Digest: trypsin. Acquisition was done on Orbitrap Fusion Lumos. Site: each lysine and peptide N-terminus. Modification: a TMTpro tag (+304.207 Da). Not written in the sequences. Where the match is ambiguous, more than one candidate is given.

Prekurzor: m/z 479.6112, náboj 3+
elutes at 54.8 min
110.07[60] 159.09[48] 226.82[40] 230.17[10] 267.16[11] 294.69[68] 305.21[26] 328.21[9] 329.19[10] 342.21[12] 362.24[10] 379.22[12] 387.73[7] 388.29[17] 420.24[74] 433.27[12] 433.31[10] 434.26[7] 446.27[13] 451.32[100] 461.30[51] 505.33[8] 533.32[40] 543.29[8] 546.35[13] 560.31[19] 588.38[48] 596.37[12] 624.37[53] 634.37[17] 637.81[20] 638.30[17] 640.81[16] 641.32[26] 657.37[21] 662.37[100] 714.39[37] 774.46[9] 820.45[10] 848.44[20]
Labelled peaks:
446.27 → y(4)+
560.31 → y(5)+
657.37 → y(6)+
329.19 → y(6)++
714.39 → y(7)+
362.24 → b(1)+
461.30 → b(2)+
624.37 → b(3)+
543.29 → y(5)-NH3+
433.31 → a(2)+
596.37 → a(3)+
305.21 → whole tag
Call: GVYVGPNASLR (confidence 99%)
Chemical formula: C58[13C]7H106N16[15N]2O18; Calculated mass: 1435.8108 Da; Precursor mass error: +0.7 ppm; Intensity explained: 24%; Bond coverage: 7 of 10; Neutral mass: 1435.812 Da